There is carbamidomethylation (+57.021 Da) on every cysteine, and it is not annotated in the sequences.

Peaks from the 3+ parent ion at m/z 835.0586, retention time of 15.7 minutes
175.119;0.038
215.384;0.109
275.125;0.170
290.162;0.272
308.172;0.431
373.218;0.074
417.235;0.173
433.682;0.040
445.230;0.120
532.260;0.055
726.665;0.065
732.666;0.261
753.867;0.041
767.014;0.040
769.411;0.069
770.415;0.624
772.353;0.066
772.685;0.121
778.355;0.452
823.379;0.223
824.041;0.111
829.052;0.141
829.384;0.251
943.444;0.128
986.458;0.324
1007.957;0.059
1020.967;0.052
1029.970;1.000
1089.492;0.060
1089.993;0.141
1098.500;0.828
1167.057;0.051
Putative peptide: GIHHSSTDYSTIGSSSGNRGETPR, tentative, 60%; alternatively another sequence or form, tentative, 40%
Measured neutral mass: 2502.154 Da
Peak assignments:
175.119;0.038 <y1>
215.384;0.109 <unknown>
275.125;0.170 <internal HH>
290.162;0.272 <b3-H2O>
308.172;0.431 <b3>
373.218;0.074 <y3>
417.235;0.173 <a4>
433.682;0.040 <unknown>
445.230;0.120 <b4>
532.260;0.055 <b5>
726.665;0.065 <unknown>
732.666;0.261 <y21+++>
753.867;0.041 <unknown>
767.014;0.040 <unknown>
769.411;0.069 <unknown>
770.415;0.624 <unknown>
772.353;0.066 <unknown>
772.685;0.121 <unknown>
778.355;0.452 <y22+++>
823.379;0.223 <unknown>
824.041;0.111 <unknown>
829.052;0.141 <prec-H2O+++>
829.384;0.251 <prec-NH3+++>
943.444;0.128 <unknown>
986.458;0.324 <y19++>
1007.957;0.059 <unknown>
1020.967;0.052 <y20-H2O++>
1029.970;1.000 <y20++>
1089.492;0.060 <y21-H2O++>
1089.993;0.141 <y21-NH3++>
1098.500;0.828 <y21++>
1167.057;0.051 <unknown>

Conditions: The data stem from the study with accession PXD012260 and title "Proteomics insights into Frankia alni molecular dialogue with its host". The sample was sourced from Frankia alni ACN14a. Proteolysis was carried out with trypsin. The instrument used was Q Exactive.